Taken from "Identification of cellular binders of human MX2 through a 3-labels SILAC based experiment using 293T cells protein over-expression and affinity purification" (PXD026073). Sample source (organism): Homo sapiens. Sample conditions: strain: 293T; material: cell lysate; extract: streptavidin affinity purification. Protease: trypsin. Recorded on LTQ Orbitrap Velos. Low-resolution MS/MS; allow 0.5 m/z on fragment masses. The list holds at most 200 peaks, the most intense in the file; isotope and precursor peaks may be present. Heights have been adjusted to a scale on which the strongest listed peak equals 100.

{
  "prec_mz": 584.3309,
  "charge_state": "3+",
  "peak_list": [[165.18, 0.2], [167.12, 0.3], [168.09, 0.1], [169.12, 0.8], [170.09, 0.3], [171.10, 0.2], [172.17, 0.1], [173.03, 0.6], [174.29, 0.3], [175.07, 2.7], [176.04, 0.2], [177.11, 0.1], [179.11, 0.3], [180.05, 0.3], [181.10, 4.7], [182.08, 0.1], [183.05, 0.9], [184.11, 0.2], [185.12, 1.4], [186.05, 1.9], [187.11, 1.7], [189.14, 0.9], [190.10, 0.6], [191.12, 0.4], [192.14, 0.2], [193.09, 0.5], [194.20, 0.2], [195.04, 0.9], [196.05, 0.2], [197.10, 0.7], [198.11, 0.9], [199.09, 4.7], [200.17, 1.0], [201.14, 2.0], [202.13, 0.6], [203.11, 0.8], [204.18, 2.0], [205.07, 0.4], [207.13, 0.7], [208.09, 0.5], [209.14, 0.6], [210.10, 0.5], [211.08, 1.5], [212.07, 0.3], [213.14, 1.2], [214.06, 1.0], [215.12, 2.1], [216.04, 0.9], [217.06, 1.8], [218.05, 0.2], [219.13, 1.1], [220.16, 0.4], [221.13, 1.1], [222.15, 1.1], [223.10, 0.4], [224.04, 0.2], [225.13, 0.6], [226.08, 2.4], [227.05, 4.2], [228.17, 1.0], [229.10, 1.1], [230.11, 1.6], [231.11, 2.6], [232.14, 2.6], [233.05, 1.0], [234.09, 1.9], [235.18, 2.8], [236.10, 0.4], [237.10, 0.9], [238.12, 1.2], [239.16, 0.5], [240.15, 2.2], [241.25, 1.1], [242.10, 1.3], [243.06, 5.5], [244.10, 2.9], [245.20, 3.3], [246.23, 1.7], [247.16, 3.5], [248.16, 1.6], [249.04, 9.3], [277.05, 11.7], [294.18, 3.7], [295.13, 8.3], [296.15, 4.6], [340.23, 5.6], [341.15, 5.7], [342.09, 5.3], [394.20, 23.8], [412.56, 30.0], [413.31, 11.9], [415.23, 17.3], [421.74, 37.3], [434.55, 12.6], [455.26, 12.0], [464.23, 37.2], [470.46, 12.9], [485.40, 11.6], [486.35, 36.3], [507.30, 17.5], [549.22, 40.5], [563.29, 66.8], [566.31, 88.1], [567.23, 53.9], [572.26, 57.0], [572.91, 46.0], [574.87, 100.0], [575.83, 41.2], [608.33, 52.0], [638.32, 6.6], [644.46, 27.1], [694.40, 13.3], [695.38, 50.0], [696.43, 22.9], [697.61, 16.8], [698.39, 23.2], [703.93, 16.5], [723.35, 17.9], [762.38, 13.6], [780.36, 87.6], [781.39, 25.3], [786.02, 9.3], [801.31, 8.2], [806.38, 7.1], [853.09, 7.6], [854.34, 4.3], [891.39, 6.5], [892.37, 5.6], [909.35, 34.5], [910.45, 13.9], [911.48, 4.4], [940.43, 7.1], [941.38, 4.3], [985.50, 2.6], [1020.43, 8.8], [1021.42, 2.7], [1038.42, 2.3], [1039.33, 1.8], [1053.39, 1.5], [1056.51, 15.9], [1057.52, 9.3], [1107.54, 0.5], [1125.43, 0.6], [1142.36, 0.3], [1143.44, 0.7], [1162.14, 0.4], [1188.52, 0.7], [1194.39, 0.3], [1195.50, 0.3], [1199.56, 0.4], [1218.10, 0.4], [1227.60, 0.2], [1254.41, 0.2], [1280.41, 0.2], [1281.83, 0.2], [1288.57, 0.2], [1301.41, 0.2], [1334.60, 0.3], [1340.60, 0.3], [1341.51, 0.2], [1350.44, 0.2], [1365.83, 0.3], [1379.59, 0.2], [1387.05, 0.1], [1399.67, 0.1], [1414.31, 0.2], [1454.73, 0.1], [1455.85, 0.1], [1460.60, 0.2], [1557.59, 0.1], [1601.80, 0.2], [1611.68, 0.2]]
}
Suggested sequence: TR[+6.0201]AEVK[+4.0251]FEGDTLVNR[+6.0201]
Conf.: 0.99
Also possible: -
Modified residues: a heavy SILAC label on R2, a SILAC label on K6 and a heavy SILAC label on R15
Formula: C62[13C]12H119[2H]4N23O25
Theoretical neutral mass: 1749.9714 Da
Precursor error: -0.3 ppm
Bond coverage: 11 of 14
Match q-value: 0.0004
Organism: Aequorea victoria
Neutral mass: 1749.971 Da
Order not fixed by the main ion series: T1-E4
Annotated peaks: 181.10 -> y1; 247.16 -> b2-NH3; 277.05 -> y2-H2O; 295.13 -> y2; 394.20 -> y3; 421.74 -> b7++; 455.26 -> y8++; 464.23 -> b4; 486.35 -> b8++; 507.30 -> y4; 563.29 -> b5; 572.26 -> b10++; 608.33 -> y5; 644.46 -> y11++; 695.38 -> b6; 696.43 -> b6 isotope; 723.35 -> y6; 762.38 -> y7-H2O; 780.36 -> y7; 781.39 -> y7 isotope; 786.02 -> b14++; 891.39 -> y8-H2O; 909.35 -> y8; 910.45 -> y8 isotope; 1038.42 -> y9-H2O; 1039.33 -> y9-H2O isotope; 1056.51 -> y9; 1057.52 -> y9 isotope